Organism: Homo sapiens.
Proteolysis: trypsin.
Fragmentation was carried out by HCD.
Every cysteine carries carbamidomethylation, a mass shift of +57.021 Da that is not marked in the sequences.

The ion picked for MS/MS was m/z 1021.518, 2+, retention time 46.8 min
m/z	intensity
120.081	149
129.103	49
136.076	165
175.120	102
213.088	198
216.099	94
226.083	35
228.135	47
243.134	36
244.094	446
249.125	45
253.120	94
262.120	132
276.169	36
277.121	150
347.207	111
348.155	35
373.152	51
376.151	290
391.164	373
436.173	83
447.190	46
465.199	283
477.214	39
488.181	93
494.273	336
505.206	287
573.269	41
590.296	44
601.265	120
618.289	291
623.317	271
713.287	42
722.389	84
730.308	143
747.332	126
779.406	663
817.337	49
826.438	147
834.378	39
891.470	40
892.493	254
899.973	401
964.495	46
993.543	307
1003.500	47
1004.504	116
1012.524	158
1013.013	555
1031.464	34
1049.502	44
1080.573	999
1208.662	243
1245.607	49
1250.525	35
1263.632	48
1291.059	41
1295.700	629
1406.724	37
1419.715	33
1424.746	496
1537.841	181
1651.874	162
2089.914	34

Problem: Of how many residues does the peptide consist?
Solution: Residue count: 18.

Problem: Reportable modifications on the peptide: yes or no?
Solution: No.

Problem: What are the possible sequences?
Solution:
- NEFNLESKSTIGVEFATR | 99%

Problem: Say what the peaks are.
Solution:
  175.120 y1
  276.169 y2
  347.207 y3
  494.273 y4
  623.317 y5
  722.389 y6
  779.406 y7
  892.493 y8
  993.543 y9
  1080.573 y10
  1208.662 y11
  1295.700 y12
  1424.746 y13
  1537.841 y14
  1651.874 y15
  826.438 y15^2+
  899.973 y16^2+
  964.495 y17^2+
  244.094 b2
  391.164 b3
  505.206 b4
  618.289 b5
  747.332 b6
  834.378 b7
  1049.502 b9
  1263.632 b11
  1419.715 b13
  1406.724 y13-18
  891.470 y16-17^2+
  226.083 b2-18
  373.152 b3-18
  488.181 b4-17
  601.265 b5-17
  730.308 b6-17
  817.337 b7-17
  1245.607 b11-18
  216.099 a2
  477.214 a4
  590.296 a5
  1012.524 parent-18^2+
  1013.013 parent-17^2+
  228.135 internal NL
  243.134 internal LE
  249.125 internal EF-28
  262.120 internal FN
  277.121 internal EF
  348.155 internal EFA
  120.081 imm(F)

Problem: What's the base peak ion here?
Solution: m/z 1080.573 is labelled y10, which refers to the last 10 residues (STIGVEFATR), charge 1+.